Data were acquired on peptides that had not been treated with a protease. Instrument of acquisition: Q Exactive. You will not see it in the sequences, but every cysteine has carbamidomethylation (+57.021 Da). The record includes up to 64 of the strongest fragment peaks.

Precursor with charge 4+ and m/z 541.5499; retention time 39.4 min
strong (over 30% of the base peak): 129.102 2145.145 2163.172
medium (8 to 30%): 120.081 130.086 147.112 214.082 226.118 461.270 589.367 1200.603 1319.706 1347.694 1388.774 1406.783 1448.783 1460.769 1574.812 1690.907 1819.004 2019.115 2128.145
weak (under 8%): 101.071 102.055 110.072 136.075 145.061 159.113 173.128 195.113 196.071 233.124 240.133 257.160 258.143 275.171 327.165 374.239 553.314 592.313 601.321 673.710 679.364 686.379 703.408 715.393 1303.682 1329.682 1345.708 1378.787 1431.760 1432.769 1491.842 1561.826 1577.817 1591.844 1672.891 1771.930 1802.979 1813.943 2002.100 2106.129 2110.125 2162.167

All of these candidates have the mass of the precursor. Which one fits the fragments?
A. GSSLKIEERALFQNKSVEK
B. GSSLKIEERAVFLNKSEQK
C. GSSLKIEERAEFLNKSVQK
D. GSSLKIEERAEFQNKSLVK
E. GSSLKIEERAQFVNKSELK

Option C: GSSLKIEERAEFLNKSVQK. b and y ions matched in the spectrum: 10 for A, 11 for B, 17 for C, 12 for D and 11 for E.

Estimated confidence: secure, 99%
Assigned peaks: 101.07: Q immonium | 102.06: E immonium | 120.08: F immonium | 129.10: y1-H2O | 130.09: y1-NH3 | 145.06: b2 | 147.11: y1 | 214.08: b3-H2O | 257.16: y2-H2O | 258.14: y2-NH3 | 275.17: y2 | 327.17: b4-H2O | 374.24: y3 | 461.27: y4 | 589.37: y5 | 673.71: y17^3+ | 686.38: y6-NH3 | 703.41: y6 | 715.39: b7 | 1329.68: b12-H2O | 1347.69: b12 | 1431.76: y12-NH3 | 1432.77: a13 | 1448.78: y12 | 1460.77: b13 | 1574.81: b14 | 1577.82: y13 | 1672.89: y14-H2O | 1690.91: y14 | 1771.93: b16-H2O | 1819.00: y15 | 2002.10: y17-NH3 | 2019.12: y17 | 2163.17: precursor